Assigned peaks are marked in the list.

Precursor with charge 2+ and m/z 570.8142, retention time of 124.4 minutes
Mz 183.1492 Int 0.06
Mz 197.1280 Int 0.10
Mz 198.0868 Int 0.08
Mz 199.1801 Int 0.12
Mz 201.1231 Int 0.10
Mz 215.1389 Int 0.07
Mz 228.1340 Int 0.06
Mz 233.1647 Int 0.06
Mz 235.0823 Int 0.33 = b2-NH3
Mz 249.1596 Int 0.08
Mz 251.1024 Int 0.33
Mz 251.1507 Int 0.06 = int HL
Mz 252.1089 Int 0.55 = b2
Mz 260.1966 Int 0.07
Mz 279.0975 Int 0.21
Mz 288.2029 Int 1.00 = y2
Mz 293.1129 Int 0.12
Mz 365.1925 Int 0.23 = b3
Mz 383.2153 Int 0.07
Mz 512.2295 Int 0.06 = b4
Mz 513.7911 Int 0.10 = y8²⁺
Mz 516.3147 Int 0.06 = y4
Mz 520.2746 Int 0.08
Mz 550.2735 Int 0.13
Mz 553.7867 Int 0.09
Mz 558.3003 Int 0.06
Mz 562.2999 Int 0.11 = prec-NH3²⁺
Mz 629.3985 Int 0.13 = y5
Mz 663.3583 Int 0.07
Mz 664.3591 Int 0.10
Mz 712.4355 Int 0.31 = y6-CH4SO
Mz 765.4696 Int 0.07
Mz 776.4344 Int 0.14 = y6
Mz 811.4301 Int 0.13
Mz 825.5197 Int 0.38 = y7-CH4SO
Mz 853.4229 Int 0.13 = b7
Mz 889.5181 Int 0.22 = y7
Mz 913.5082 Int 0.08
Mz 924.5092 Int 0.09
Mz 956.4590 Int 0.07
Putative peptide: NHLM[Oxidation]LLDLR
Confidence: 99%
Close rivals: none close
Modifications: oxidation on M4
Molecular formula: C49H85N15O14S
Theoretical neutral mass: 1139.6121 Da
Share of listed intensity explained: 60%
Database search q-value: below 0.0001
Source protein: Serine hydroxymethyltransferase (glyA, Q8KC36)
Protein's organism: Chlorobaculum tepidum

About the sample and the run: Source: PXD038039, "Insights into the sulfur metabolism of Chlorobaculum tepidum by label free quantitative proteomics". Species sampled: Chlorobaculum tepidum TLS. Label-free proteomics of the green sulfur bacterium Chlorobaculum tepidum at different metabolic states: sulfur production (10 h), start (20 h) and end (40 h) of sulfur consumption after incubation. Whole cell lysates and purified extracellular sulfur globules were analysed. The sample: material: whole cell lysate; time: 20 hours post incubation. Peptides were generated by digestion with trypsin. Spectra were acquired by HCD fragmentation.